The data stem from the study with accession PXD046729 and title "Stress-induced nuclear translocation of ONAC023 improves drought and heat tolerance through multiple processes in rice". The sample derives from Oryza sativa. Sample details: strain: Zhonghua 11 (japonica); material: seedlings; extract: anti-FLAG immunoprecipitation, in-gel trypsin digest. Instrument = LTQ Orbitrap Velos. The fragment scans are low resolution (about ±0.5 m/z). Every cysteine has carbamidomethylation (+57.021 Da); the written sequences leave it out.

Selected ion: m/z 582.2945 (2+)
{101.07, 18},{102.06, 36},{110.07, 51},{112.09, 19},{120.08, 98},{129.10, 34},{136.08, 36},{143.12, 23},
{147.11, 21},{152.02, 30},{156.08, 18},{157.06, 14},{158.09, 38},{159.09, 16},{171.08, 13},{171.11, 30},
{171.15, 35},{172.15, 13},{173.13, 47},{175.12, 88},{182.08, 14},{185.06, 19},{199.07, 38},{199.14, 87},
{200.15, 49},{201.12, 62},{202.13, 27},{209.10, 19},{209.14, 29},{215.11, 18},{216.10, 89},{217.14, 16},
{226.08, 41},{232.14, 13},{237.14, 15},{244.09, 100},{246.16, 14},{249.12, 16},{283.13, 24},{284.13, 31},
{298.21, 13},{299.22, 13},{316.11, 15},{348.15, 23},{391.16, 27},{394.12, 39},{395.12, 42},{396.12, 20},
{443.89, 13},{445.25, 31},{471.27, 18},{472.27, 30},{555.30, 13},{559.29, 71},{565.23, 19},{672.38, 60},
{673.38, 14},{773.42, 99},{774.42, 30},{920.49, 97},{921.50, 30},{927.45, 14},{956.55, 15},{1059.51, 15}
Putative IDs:
  KDFTLFLS[+79.9663]L (70%)
  KDFT[+79.9663]LFLSL (20%)
Observed mass: 1162.574 Da
Fragment assignments under the best match:
{101.07, 18} a1+,{102.06, 36} unknown,{110.07, 51} unknown,{112.09, 19} unknown,{120.08, 98} F immonium,{129.10, 34} unknown,{136.08, 36} unknown,{143.12, 23} unknown,
{147.11, 21} unknown,{152.02, 30} unknown,{156.08, 18} unknown,{157.06, 14} unknown,{158.09, 38} unknown,{159.09, 16} unknown,{171.08, 13} unknown,{171.11, 30} unknown,
{171.15, 35} unknown,{172.15, 13} unknown,{173.13, 47} unknown,{175.12, 88} unknown,{182.08, 14} unknown,{185.06, 19} unknown,{199.07, 38} unknown,{199.14, 87} unknown,
{200.15, 49} unknown,{201.12, 62} y2-H3PO4+,{202.13, 27} unknown,{209.10, 19} unknown,{209.14, 29} unknown,{215.11, 18} unknown,{216.10, 89} a2+,{217.14, 16} unknown,
{226.08, 41} b2-H2O+,{232.14, 13} unknown,{237.14, 15} unknown,{244.09, 100} b2+,{246.16, 14} unknown,{249.12, 16} unknown,{283.13, 24} unknown,{284.13, 31} unknown,
{298.21, 13} unknown,{299.22, 13} y2+,{316.11, 15} unknown,{348.15, 23} unknown,{391.16, 27} b3+,{394.12, 39} unknown,{395.12, 42} unknown,{396.12, 20} unknown,
{443.89, 13} unknown,{445.25, 31} unknown,{471.27, 18} unknown,{472.27, 30} unknown,{555.30, 13} unknown,{559.29, 71} y4+,{565.23, 19} unknown,{672.38, 60} y5+,
{673.38, 14} y5+ isotope,{773.42, 99} y6+,{774.42, 30} y6+ isotope,{920.49, 97} y7+,{921.50, 30} y7+ isotope,{927.45, 14} unknown,{956.55, 15} unknown,{1059.51, 15} unknown